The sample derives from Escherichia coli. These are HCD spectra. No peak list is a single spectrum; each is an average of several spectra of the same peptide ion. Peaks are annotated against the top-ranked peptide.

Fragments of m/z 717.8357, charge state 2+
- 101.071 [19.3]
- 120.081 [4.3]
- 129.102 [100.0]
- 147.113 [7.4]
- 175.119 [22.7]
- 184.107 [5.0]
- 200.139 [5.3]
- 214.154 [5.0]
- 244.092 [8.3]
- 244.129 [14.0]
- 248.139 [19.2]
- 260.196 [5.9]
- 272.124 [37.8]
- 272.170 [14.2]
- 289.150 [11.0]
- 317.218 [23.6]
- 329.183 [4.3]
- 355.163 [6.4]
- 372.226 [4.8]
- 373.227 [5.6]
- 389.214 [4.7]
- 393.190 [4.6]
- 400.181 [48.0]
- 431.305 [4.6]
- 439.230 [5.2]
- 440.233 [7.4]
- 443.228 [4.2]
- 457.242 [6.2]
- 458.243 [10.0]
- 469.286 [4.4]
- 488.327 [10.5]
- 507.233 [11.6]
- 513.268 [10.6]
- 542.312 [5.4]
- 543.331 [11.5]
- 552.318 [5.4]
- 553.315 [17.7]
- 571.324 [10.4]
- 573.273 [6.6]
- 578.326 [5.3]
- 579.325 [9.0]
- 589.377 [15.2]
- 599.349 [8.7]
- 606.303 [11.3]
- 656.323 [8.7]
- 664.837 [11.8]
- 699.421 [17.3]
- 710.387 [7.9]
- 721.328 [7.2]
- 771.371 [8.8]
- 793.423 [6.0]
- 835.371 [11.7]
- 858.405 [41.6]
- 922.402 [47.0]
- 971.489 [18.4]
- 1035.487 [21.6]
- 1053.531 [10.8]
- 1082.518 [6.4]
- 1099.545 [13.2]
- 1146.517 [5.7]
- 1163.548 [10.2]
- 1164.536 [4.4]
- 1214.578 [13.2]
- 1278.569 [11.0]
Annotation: 175.119 = y1, 393.190 = y3, 507.233 = y4, 606.303 = y5, 721.328 = y6, 835.371 = y7, 922.402 = y8, 1035.487 = y9, 1163.548 = y10, 1278.569 = y11, 272.124 = b2, 400.181 = b3, 513.268 = b4, 443.228 = y4-CH4SO, 771.371 = y7-CH4SO, 858.405 = y8-CH4SO, 971.489 = y9-CH4SO, 1099.545 = y10-CH4SO, 1146.517 = y10-NH3, 573.273 = y10-H2O++, 1214.578 = y11-CH4SO, 129.102 = a1, 244.129 = a2, 244.092 = int. DQ, 329.183 = int. QLS, 101.071 = imm(Q), 1164.536 = y10 isotope
Proposed peptides:
1. [Carbamidomethyl]-VDQLSNDVNAM[Oxidation]R	0.85
2. VD[Carbamidomethyl]QLSNDVNAM[Oxidation]R	0.15
The fragments leave the site open.
Calculated monoisotopic mass: 1433.6569 Da
Source protein: Major outer membrane lipoprotein Lpp (lpp, P69776)
Protein positions: 41-52
Stretches of unproven order: A10-M11